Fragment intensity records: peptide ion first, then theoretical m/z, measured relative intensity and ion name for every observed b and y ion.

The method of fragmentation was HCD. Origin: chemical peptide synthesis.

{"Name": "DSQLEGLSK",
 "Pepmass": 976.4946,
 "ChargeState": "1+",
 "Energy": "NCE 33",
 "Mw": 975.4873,
 "mz_values": [147.113, 203.066, 234.145, 331.125, 347.229, 404.250, 444.209, 533.293, 573.251, 630.273, 646.377, 743.357, 774.436, 830.389, 861.468],
 "intensity_values": [8, 7, 38, 51, 19, 100, 34, 48, 14, 37, 28, 13, 4, 4, 16],
 "annotation": ["y1", "b2", "y2", "b3", "y3", "y4", "b4", "y5", "b5", "b6", "y6", "b7", "y7", "b8", "y8"]}

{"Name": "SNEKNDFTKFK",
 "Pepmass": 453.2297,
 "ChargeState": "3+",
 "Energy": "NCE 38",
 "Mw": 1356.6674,
 "mz_values": [147.113, 202.082, 211.642, 262.166, 294.181, 331.125, 335.700, 344.648, 393.213, 422.276, 450.235, 459.220, 514.282, 523.324, 573.263, 578.803, 606.288, 635.825, 670.392, 688.290, 785.419, 835.358, 899.462, 1027.557],
 "intensity_values": [53, 39, 1, 3, 100, 7, 6, 1, 1, 24, 2, 2, 11, 36, 3, 3, 4, 1, 10, 11, 7, 1, 13, 2],
 "annotation": ["y1", "b2", "y3++", "y4++", "y2", "b3", "y5++", "b6++", "y6++", "y3", "y7++", "b4", "y8++", "y4", "b5", "y9++", "b10++", "y10++", "y5", "b6", "y6", "b7", "y7", "y8"]}

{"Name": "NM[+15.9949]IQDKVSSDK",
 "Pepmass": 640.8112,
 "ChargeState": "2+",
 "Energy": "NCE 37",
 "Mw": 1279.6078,
 "mz_values": [147.113, 262.086, 262.140, 349.172, 375.170, 436.204, 453.730, 503.228, 510.272, 535.272, 583.790, 618.255, 663.367, 778.394, 845.419, 906.453, 1019.537],
 "intensity_values": [30, 100, 17, 18, 11, 53, 4, 2, 8, 27, 7, 2, 22, 31, 3, 32, 32],
 "annotation": ["y1", "b2", "y2", "y3", "b3", "y4", "y8++", "b4", "y9++", "y5", "y10++", "b5", "y6", "y7", "b7", "y8", "y9"]}

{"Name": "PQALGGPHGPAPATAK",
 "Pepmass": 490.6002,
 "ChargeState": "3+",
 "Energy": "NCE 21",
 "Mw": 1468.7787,
 "mz_values": [147.113, 218.150, 226.119, 297.156, 356.703, 379.701, 408.212, 410.240, 487.287, 492.257, 502.270, 530.780, 587.322, 621.336, 622.841, 626.825, 655.377, 662.344, 686.870, 712.399],
 "intensity_values": [8, 3, 32, 9, 2, 22, 21, 3, 3, 3, 2, 13, 14, 4, 100, 5, 12, 5, 30, 15],
 "annotation": ["y1", "y2", "b2", "b3", "y8++", "b8++", "b9++", "b4", "y5", "b11++", "y11++", "y12++", "y13++", "b7", "y14++", "b14++", "y7", "b15++", "y15++", "y8"]}

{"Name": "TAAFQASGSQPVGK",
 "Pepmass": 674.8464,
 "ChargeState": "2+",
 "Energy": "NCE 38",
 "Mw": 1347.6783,
 "mz_values": [147.113, 173.092, 204.134, 244.129, 303.203, 391.198, 400.255, 615.346, 672.367, 759.400, 830.437, 958.495, 1105.564],
 "intensity_values": [8, 77, 40, 65, 9, 9, 100, 4, 14, 29, 54, 14, 5],
 "annotation": ["y1", "b2", "y2", "b3", "y3", "b4", "y4", "y6", "y7", "y8", "y9", "y10", "y11"]}